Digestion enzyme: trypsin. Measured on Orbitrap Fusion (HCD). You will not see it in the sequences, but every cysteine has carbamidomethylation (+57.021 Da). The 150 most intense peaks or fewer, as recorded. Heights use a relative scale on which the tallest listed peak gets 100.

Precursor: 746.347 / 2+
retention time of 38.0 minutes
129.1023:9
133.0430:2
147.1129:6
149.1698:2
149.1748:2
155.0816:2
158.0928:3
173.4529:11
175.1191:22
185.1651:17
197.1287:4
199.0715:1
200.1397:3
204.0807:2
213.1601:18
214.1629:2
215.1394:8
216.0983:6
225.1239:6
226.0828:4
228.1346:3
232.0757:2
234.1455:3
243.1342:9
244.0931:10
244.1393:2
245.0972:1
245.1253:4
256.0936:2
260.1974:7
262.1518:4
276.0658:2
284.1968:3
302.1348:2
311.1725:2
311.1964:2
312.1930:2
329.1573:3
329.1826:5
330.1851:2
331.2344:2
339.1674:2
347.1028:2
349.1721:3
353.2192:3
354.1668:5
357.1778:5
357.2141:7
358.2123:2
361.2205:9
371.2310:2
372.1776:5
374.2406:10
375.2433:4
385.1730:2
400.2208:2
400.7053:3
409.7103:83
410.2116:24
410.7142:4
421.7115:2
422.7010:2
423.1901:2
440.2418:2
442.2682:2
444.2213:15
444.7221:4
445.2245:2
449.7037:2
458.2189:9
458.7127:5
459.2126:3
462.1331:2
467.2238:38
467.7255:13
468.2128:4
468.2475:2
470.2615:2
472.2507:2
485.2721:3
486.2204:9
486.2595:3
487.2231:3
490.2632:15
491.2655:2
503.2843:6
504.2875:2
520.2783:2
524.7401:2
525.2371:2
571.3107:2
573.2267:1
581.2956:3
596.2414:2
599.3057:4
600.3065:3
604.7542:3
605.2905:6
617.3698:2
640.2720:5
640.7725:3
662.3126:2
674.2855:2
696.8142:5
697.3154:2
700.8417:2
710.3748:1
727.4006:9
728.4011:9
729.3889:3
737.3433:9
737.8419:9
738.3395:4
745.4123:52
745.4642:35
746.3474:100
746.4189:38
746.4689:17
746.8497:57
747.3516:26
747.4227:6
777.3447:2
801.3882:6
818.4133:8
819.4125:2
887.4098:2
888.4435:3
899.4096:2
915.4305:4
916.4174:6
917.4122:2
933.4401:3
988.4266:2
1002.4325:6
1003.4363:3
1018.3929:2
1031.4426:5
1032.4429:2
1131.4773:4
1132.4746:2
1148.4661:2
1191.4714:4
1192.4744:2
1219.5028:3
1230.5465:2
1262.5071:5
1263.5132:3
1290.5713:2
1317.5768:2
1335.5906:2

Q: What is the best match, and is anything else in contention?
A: VLACDN[Deamidated]GRDEVSR [very strong]

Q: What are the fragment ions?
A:
m/z 133.0430: imm C(cam)
m/z 158.0928: y1-NH3
m/z 175.1191: y1
m/z 185.1651: a2
m/z 204.0807: AC-CO internal
m/z 213.1601: b2
m/z 214.1629: b2 isotope
m/z 232.0757: AC internal
m/z 244.1393: y2-H2O
m/z 245.1253: y2-NH3
m/z 262.1518: y2
m/z 276.0658: CD internal
m/z 284.1968: b3
m/z 329.1573: N[Deamidated]GR internal
m/z 347.1028: ACD internal
m/z 361.2205: y3
m/z 400.7053: y7-H2O++
m/z 409.7103: y7++
m/z 410.2116: y7++ isotope
m/z 410.7142: y7++ 2nd isotope
m/z 458.2189: y8-H2O++
m/z 458.7127: y8-NH3++
m/z 459.2126: y8-NH3++ isotope
m/z 462.1331: ACDN[Deamidated] internal
m/z 467.2238: y8++
m/z 467.7255: y8++ isotope
m/z 472.2507: y4-H2O
m/z 490.2632: y4
m/z 491.2655: y4 isotope
m/z 524.7401: y9++
m/z 525.2371: y9++ isotope
m/z 596.2414: y10-NH3++
m/z 604.7542: y10++
m/z 605.2905: y5
m/z 640.2720: y11++
m/z 640.7725: y11++ isotope
m/z 674.2855: b6
m/z 696.8142: y12++
m/z 697.3154: y12++ isotope
m/z 737.3433: precursor-H2O++
m/z 737.8419: precursor-H2O++ isotope
m/z 738.3395: precursor-H2O++ 2nd isotope
m/z 746.3474: precursor++
m/z 746.8497: precursor++ isotope
m/z 747.3516: precursor++ 2nd isotope
m/z 801.3882: y7-NH3
m/z 818.4133: y7
m/z 819.4125: y7 isotope
m/z 887.4098: b8
m/z 915.4305: y8-H2O
m/z 916.4174: y8-NH3
m/z 933.4401: y8
m/z 1002.4325: b9
m/z 1003.4363: b9 isotope
m/z 1031.4426: y9-NH3
m/z 1032.4429: y9-NH3 isotope
m/z 1131.4773: b10
m/z 1132.4746: b10 isotope
m/z 1191.4714: y10-NH3
m/z 1192.4744: y10-NH3 isotope
m/z 1230.5465: b11
m/z 1262.5071: y11-NH3
m/z 1263.5132: y11-NH3 isotope
m/z 1317.5768: b12

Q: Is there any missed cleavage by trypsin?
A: 1 missed: after R8.